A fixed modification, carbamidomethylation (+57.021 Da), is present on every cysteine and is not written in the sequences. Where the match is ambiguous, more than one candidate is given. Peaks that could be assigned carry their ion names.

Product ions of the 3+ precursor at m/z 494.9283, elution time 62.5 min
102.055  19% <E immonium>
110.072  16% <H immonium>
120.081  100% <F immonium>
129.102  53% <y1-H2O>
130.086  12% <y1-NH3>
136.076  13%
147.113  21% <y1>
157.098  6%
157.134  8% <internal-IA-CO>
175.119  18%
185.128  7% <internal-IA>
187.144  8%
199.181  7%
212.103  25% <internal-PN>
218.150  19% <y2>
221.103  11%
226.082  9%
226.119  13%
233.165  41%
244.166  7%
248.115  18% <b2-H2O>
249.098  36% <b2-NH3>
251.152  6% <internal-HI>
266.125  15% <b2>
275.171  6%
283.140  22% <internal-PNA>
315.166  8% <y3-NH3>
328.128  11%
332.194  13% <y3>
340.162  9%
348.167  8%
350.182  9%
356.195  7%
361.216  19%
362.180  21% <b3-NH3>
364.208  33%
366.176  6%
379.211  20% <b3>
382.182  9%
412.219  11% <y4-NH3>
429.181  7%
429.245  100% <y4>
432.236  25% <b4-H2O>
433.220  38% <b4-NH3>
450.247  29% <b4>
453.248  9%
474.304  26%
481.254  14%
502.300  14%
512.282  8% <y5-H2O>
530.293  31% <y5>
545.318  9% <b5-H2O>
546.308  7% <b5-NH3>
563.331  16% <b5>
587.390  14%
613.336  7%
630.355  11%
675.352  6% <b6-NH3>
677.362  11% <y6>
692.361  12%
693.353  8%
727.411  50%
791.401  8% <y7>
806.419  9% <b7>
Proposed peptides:
  QHIAIENFTPNAK: very strong
Elemental formula: C66H103N19O20
Calculated monoisotopic mass: 1481.7627 Da
Mass error: +0.3 ppm
Intensity explained: 64%
Protein match: Riboflavin synthase (ribC, A0AAI8QI26)
Position in protein: 61-73
Taxon: Helicobacter cinaedi
Order taken from the database: Q1-H2
Likely interfering peptide: IFPQNLGAK (2+, m/z 494.29): y3 275.171, y5 502.300, y6 630.355, y7 727.411

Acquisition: Sample species: Helicobacter cinaedi CCUG 18818 = ATCC BAA-847. Recorded for this sample: strain: ATCC BAA-847. For digestion, trypsin was used. Analysis was carried out on Q Exactive HF.